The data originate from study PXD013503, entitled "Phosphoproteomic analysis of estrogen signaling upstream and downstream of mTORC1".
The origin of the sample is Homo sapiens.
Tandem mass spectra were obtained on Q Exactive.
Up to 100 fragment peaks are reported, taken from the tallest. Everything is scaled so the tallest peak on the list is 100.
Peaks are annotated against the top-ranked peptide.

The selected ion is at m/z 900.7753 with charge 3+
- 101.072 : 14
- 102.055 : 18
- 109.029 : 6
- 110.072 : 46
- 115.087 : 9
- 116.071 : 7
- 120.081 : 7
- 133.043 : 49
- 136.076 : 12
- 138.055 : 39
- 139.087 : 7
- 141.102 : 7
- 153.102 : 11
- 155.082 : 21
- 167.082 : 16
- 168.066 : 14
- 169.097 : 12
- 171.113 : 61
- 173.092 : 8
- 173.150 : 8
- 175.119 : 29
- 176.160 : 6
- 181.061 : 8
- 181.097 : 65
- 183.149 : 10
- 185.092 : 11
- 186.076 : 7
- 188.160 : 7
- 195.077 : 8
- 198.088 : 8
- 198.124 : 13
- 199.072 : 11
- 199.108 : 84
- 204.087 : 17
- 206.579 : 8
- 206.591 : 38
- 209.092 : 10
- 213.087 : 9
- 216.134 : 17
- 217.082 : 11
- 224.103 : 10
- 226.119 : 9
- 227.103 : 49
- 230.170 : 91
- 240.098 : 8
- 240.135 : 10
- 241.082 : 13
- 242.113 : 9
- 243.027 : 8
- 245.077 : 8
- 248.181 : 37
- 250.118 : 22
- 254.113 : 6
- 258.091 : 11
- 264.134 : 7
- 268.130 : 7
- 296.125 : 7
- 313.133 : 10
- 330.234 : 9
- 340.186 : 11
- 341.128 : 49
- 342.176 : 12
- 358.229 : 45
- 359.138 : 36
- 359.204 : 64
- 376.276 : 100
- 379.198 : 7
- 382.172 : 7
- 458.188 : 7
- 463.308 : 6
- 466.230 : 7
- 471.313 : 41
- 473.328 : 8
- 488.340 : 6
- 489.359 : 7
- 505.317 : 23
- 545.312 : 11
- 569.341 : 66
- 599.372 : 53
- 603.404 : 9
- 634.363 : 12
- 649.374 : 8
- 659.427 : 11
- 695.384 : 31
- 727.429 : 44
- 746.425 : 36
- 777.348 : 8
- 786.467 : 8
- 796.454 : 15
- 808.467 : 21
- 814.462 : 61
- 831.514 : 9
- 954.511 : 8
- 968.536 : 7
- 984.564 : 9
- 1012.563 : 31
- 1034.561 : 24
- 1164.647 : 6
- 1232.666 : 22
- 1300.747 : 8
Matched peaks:
101.072 Q immonium
102.055 E immonium
133.043 C(cam) immonium
175.119 y1
230.170 intact tag
330.234 a1
340.186 int(PEL)
341.128 int(PTC[Carbamidomethyl]-H2O)
342.176 y3-NH3
358.229 b1
359.138 int(PTC[Carbamidomethyl])
359.204 y3
471.313 b2
569.341 y5
599.372 b3
695.384 y7-H3PO4
727.429 b4
786.467 a5
796.454 b5-H2O
808.467 y8-H3PO4
814.462 b5
984.564 a7
1012.563 b7
1034.561 y10-H3PO4
1232.666 y12-H3PO4
Candidate: [TMT6plex]-QLQQSPTPTC[Carbamidomethyl]PTPELGS[Phospho]PLPSR (prob. 99%)
Modifications: a TMT 6/10/11-plex tag on the N-terminus, carbamidomethylation on C10 and phosphorylation on S17
Elemental formula: C110[13C]4H188N30[15N]O40PS
Calculated mass: 2699.3193 Da
Precursor mass error: -5.6 ppm
From protein: Codanin-1 (CDAN1, Q8IWY9)
Residues: 261-282
Taxon: Homo sapiens
Stretches of unproven order: P6-T7, P8-S17, P18-L19, P20-S21